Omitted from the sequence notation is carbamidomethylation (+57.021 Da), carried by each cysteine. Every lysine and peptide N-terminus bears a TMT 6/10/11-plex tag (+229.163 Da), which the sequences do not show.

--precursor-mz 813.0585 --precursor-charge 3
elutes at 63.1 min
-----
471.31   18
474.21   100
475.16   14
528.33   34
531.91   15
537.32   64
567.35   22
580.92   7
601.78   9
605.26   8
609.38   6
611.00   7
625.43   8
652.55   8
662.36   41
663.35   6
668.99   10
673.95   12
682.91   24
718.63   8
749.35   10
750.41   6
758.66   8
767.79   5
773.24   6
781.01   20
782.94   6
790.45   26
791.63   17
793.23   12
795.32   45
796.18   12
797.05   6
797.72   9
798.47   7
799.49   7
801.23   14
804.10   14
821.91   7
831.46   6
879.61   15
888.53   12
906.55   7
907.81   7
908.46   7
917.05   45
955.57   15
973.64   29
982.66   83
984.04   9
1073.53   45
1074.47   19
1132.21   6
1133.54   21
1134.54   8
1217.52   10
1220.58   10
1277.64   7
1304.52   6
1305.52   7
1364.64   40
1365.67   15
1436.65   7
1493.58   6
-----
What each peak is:
474.21: y4
605.26: y5
662.36: y6
790.45: y7
1073.53: y10
537.32: y10²⁺
580.92: y11²⁺
1217.52: y12
609.38: y12²⁺
1304.52: y13
821.91: y17²⁺
955.57: y20²⁺
984.04: y21²⁺
471.31: b3
528.33: b4
625.43: b5
795.32: b7
531.91: b10²⁺
1133.54: b11
567.35: b11²⁺
1220.58: b12
611.00: b12²⁺
1277.64: b13
1364.64: b14
682.91: b14²⁺
888.53: b18²⁺
917.05: b19²⁺
982.66: b20²⁺
1132.21: b23²⁺
601.78: b12-H2O²⁺
673.95: b14-H2O²⁺
879.61: b18-H2O²⁺
973.64: b20-H2O²⁺
475.16: y4 M+1
663.35: y6 M+1
796.18: b7 M+1
1074.47: y10 M+1
1134.54: b11 M+1
1365.67: b14 M+1
Candidate: GP(+15.99)AGPP(+15.99)GPP(+15.99)GASGSP(+15.99)GLQGMP(+15.99)GER
P(correct): 0.55
Could also be: GP(+15.99)AGPP(+15.99)GP(+15.99)PGASGSP(+15.99)GLQGMP(+15.99)GER (0.15)
Same sequence; the site is what is uncertain.

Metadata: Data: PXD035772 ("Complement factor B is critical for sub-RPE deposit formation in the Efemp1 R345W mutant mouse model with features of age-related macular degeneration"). The biological material was derived from Mus musculus. Digestion protease: trypsin. The peptide ions were fragmented by CID; the mass spectrometer was Orbitrap Fusion Lumos. Fragment masses are of low resolution, good to about 0.5 m/z.